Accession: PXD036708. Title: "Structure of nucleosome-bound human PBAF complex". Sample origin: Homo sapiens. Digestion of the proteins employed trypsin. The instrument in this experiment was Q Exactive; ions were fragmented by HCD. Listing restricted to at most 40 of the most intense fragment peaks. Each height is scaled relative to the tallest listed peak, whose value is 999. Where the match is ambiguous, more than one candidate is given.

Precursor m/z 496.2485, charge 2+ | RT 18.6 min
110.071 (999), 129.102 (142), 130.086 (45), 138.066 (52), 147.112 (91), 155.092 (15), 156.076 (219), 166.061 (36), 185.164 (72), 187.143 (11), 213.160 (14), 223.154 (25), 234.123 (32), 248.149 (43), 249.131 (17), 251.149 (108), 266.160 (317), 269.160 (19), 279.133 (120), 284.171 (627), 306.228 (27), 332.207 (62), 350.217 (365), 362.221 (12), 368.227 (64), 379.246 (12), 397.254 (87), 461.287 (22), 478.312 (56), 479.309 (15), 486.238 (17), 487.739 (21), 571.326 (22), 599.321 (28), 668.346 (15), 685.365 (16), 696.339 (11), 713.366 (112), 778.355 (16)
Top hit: RNGTGINPY
Estimated probability: 50%
Observed mass: 990.482 Da
Identified fragments: 279.13 y2 | 486.24 b5 | 487.74 parent-NH3^2 | 599.32 b6 | 696.34 b7-NH3 | 713.37 b7